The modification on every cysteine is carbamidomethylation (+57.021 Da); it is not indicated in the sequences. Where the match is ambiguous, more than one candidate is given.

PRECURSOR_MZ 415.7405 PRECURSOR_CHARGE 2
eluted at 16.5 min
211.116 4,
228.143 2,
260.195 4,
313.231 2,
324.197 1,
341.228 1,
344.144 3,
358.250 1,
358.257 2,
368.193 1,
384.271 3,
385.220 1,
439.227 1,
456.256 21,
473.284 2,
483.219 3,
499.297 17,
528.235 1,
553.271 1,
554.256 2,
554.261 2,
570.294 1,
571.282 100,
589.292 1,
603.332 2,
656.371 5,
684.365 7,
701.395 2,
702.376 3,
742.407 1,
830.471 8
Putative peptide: ARIDDLK
Chance of being right: 0.50
Competing matches: ARLDDLK (confidence 0.50)
Marked peaks for the leading candidate: {"b2-NH3": 211.116, "b2": 228.143, "y2": 260.195, "a3": 313.231, "b3": 341.228, "internal-IDD": 344.144, "internal-RID": 385.220, "b4-NH3": 439.227, "b4": 456.256, "b5-H2O": 553.271, "b5-NH3": 554.256, "b5": 571.282, "y5": 603.332, "a6": 656.371, "b6": 684.365, "y6-NH3": 742.407, "parent": 830.471}

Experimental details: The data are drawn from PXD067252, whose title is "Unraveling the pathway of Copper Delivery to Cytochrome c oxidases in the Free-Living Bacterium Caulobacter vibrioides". The specimen is from Caulobacter vibrioides NA1000. Sample conditions: strain: NA1000; material: whole cells. For digestion, trypsin was used. Acquired on timsTOF Pro.